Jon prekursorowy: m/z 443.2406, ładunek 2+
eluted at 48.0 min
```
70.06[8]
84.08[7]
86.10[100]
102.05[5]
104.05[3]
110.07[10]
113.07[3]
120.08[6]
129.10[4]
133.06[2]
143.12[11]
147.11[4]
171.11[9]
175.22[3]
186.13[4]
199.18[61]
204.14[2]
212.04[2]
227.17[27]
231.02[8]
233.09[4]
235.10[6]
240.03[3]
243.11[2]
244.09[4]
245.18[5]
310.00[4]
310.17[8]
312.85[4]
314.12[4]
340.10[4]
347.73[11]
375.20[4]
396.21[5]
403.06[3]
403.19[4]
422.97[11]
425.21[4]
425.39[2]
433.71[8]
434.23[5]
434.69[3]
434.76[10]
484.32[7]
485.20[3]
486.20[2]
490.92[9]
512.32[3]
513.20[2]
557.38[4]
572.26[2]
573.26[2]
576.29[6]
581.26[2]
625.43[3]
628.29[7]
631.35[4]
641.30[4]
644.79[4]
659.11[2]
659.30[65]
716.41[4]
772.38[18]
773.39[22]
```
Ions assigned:
y1 147.11
y2 310.17
y3 425.21
y4 572.26
y5 659.30
y6 772.38
b2 227.17
b5 576.29
y5-18 641.30
a2 199.18
p-18(2+) 434.23
internal SF 235.10
K-17 immonium 84.08
L/I immonium 86.10
F immonium 120.08
Call: ILSFDYK
Match confidence: 0.99
Close rivals: none
Formula: C43H64N8O12
Mass error: +2.6 ppm
Bond coverage: 6 of 6
Source protein: Putative G3BP-like protein (L484_021031, W9QR06)
Observed mass: 884.467 Da
Stretches of unproven order: none

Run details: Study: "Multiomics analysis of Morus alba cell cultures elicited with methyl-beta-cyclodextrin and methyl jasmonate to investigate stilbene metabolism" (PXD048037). Origin (species): Morus alba. The sample: material: suspension culture cells; extract: total protein, phenol extraction, tryptic digest. Protein cleavage by trypsin. Fragmentation by CID; spectra measured on 6550 iFunnel Q-TOF LC/MS.